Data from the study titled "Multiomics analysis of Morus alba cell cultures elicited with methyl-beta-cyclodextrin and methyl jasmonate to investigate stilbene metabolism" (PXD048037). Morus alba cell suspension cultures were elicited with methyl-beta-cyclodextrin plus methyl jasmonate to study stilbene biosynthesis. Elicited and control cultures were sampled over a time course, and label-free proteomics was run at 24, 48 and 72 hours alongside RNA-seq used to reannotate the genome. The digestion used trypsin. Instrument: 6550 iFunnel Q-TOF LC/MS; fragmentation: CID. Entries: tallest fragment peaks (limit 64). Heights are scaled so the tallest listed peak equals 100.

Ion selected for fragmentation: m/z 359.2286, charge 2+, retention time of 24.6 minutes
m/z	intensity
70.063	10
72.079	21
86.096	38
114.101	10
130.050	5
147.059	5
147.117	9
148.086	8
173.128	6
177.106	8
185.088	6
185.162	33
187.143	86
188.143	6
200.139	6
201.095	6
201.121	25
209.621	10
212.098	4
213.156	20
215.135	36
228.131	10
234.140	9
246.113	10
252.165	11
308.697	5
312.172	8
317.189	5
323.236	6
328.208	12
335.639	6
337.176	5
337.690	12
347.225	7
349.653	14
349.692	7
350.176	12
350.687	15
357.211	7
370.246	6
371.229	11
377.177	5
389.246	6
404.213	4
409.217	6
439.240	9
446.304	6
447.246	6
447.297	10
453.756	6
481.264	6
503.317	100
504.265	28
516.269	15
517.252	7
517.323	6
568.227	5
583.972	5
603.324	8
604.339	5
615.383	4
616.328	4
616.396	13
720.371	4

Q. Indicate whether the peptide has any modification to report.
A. No, nothing to report.

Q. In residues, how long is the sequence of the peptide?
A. 7 residues long.

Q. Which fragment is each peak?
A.
234.14 → y2
347.23 → y3
446.30 → y4
503.32 → y5
252.17 → y5^2
616.40 → y6
308.70 → y6^2
215.14 → b2
371.23 → b4
187.14 → a2
173.13 → int. IS-CO
185.16 → int. VI-CO
201.12 → int. IS
213.16 → int. VI
357.21 → int. GVIS
72.08 → imm(V)
86.10 → imm(L/I)

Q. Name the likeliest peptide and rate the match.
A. TIGVISK (confidence 0.95)

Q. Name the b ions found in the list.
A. b2 and b4.